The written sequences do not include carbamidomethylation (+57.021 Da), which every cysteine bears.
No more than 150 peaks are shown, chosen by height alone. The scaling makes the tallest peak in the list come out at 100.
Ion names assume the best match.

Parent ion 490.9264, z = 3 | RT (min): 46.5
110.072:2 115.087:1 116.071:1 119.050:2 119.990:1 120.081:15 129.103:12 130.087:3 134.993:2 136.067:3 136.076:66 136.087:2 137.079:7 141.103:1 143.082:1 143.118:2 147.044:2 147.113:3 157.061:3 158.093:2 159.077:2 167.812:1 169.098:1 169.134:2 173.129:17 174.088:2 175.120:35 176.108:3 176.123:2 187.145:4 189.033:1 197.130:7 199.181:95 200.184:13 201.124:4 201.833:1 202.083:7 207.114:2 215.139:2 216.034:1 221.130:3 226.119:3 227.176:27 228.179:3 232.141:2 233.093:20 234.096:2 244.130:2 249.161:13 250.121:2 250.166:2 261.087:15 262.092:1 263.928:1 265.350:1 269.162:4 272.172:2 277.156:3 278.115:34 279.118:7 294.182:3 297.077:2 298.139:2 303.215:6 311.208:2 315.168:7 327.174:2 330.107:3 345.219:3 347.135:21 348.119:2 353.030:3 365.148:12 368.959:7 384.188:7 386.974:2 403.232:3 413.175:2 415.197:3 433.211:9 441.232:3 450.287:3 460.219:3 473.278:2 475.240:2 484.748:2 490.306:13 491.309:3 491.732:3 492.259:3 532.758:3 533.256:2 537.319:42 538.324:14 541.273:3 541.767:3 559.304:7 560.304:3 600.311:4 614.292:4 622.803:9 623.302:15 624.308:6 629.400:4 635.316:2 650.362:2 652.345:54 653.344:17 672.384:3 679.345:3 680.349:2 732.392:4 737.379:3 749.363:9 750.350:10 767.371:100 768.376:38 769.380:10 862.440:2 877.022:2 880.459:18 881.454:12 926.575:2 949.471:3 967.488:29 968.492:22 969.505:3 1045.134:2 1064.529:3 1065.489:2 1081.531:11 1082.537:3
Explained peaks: 175.120 y1 +R, 303.215 y2 +K, 450.287 y3 +F, 537.319 y4 +S, 269.162 y4²⁺, 652.345 y5 +D, 767.371 y6 +N(+0.98), 384.188 y6²⁺, 880.459 y7 +L, 967.488 y8 +S, 1081.531 y9 +N, 541.273 y9²⁺, 622.803 y10²⁺ +Y, 679.345 y11²⁺ +L, 227.176 b2 +IL, 158.093 y1-NH3, 635.316 y5-NH3, 749.363 y6-H2O, 750.350 y6-NH3, 862.440 y7-H2O, 949.471 y8-H2O, 475.240 y8-H2O²⁺, 532.758 y9-NH3²⁺, 614.292 y10-NH3²⁺, 199.181 a2, 173.129 SL-CO internal, 174.088 NS-CO internal, 201.124 SL internal, 202.083 NS internal, 249.161 LY-CO internal, 250.121 YN-CO internal, 277.156 LY internal, 278.115 YN internal, 315.168 NSL internal, 347.135 YNS-H2O internal, 365.148 YNS internal, 120.081 immonium F, 136.076 immonium Y, 137.079 immonium Y isotope, 176.123 y1 isotope, 200.184 a2 isotope, 228.179 b2 isotope, 250.166 LY-CO internal isotope, 279.118 YN internal isotope, 533.256 y9-NH3²⁺ isotope, 538.324 y4 isotope, 653.344 y5 isotope, 768.376 y6 isotope, 769.380 y6 2nd isotope, 968.492 y8 isotope, 1082.537 y9 isotope
Peptide: ILYNSLN(+0.98)DSFKR
Estimated probability: 99%
Mods: deamidation on N7
Formula: C66H103N17O21
Share of listed intensity explained: 74%
Order not fixed by the main ion series: none

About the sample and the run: Source species: Homo sapiens. The digest was prepared with trypsin. Fragmentation used: HCD.